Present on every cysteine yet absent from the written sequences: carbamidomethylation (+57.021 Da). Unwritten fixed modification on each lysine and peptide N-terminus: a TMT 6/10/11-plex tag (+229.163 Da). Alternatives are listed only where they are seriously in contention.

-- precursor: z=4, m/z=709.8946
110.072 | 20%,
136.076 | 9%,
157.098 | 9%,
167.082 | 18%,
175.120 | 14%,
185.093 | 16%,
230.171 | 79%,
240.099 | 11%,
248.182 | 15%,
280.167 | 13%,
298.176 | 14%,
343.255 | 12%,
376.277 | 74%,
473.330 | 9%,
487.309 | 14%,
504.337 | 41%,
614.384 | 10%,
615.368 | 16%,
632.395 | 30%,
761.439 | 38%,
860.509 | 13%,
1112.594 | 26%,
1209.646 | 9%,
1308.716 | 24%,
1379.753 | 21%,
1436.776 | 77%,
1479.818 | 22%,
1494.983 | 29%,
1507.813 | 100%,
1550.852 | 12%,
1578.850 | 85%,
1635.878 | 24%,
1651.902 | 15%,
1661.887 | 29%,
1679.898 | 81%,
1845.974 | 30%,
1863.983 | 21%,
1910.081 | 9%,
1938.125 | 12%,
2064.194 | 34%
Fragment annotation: int(PS-CO) at 157.098, int(PS-H2O) at 167.082, int(PS) at 185.093, intact tag at 230.171, int(PSL-H2O) at 280.167, int(PSL) at 298.176, y1 at 376.277, y2-NH3 at 487.309, y2 at 504.337, y3-H2O at 614.384, y3-NH3 at 615.368, y3 at 632.395, y4 at 761.439, y5 at 860.509, b8 at 1112.594, b9 at 1209.646, b10 at 1308.716, b11 at 1379.753, b12 at 1436.776, a13 at 1479.818, b13 at 1507.813, a14 at 1550.852, b14 at 1578.850, a15 at 1651.902, b15-H2O at 1661.887, b15 at 1679.898, b17-H2O at 1845.974, b17 at 1863.983
Candidates:
  NSVERPAEPVAGAATPSLVEQQK (near certain)
Modified residues: only the fixed ones
Precursor mass error: -0.1 ppm
Explained intensity: 83%
Backbone bonds with an ion: 14 of 22
Source protein: Death-inducer obliterator 1 (DIDO1, Q9BTC0)
Position in protein: 1455-1477
Precursor neutral mass: 2835.549 Da

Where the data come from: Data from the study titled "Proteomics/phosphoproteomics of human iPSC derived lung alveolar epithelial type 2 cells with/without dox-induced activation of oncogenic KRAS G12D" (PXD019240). Species: Homo sapiens. Tryptic digestion, TMT 10-plex labelling of eight samples, pooling, basic reversed-phase HPLC into 12 fractions; each fraction analysed directly for proteome and after phosphopeptide enrichment; HCD on Q Exactive HF-X; MaxQuant/Andromeda peak lists. Conditions of this sample: strain: iPSC line with NKX2-1 GFP and SFTPC tdTomato reporters; material: iPSC-derived alveolar epithelial type 2 cells; genotype: doxycycline-inducible KRAS G12D in AAVS1; extract: whole proteome; tmt mix: doxycycline vs vehicle. Digestion enzyme: trypsin. Data were collected on Q Exactive HF-X. Fragment peaks have been charge-reduced to 1+ wherever their charge could be determined.